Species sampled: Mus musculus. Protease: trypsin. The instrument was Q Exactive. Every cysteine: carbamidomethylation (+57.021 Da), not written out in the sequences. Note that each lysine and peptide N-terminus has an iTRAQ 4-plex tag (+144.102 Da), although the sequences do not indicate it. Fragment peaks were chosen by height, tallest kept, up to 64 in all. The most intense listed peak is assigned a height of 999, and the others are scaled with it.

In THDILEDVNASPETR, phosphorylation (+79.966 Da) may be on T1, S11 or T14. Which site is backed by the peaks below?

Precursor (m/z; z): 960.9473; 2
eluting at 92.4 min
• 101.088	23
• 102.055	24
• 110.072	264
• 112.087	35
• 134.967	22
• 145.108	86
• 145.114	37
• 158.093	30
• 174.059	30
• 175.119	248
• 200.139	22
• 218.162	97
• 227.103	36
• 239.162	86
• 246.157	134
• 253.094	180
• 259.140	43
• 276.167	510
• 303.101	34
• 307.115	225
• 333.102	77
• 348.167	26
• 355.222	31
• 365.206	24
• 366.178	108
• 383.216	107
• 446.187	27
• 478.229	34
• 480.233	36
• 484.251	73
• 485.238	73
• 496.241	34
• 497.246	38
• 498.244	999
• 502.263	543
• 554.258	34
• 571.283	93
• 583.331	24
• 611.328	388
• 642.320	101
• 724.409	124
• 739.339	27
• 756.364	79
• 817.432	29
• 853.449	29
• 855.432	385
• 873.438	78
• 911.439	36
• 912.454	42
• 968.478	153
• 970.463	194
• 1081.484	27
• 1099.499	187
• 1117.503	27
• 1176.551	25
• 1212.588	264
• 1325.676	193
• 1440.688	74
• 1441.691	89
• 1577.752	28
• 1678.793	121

Evidence: y2+ at 276.167 and y4+ at 502.263. Fits S11. Does not fit T14. Fits S11, not T1: b3+ at 498.244, b4+ at 611.328 and b7+ at 968.478. The modification sits at S11, so the peptide is THDILEDVNAS[Phospho]PETR.

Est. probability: 0.99
Interpreted peaks:
mz,ion
102.06,imm. E
110.07,imm. H
112.09,imm. R-NH3
145.11,cleaved tag
158.09,y1-NH3+
175.12,y1+
218.16,a1+
227.10,internal-PE
246.16,b1+
253.09,internal-HD
259.14,y2-NH3+
276.17,y2+
355.22,a2+
365.21,b2-H2O+
366.18,internal-HDI
383.22,b2+
480.23,b3-H2O+
484.25,y4-H2O+
485.24,y4-NH3+
498.24,b3+
502.26,y4+
571.28,y5-H3PO4+
583.33,a4+
611.33,b4+
642.32,y6-H3PO4+
724.41,b5+
756.36,y7-H3PO4+
853.45,b6+
855.43,y8-H3PO4+
968.48,b7+
970.46,y9-H3PO4+
1099.50,y10-H3PO4+
1212.59,y11-H3PO4+
1325.68,y12-H3PO4+
1440.69,y13-H3PO4+
1441.69,y13-H3PO4+ isotope
1577.75,y14-H3PO4+